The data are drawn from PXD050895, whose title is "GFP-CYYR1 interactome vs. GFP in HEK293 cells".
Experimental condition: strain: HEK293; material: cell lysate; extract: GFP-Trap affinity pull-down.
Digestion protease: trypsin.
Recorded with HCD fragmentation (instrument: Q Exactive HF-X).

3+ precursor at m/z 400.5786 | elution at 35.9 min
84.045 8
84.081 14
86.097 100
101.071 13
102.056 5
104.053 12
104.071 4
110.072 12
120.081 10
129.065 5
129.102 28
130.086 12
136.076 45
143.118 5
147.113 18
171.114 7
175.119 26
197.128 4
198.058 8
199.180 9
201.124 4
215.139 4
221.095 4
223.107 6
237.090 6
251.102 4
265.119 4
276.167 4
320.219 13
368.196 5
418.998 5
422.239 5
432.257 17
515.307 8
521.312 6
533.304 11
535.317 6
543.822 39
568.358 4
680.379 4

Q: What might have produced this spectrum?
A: LGLRQVTGVTR (99%)

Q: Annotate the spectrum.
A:
175.119 → y1
276.167 → y2
432.257 → y4
533.304 → y5
515.307 → y9^2
543.822 → y10^2
171.114 → b2
568.358 → b5
143.118 → a2
201.124 → internal VT
84.045 → immonium Q-NH3
86.097 → immonium L/I
101.071 → immonium Q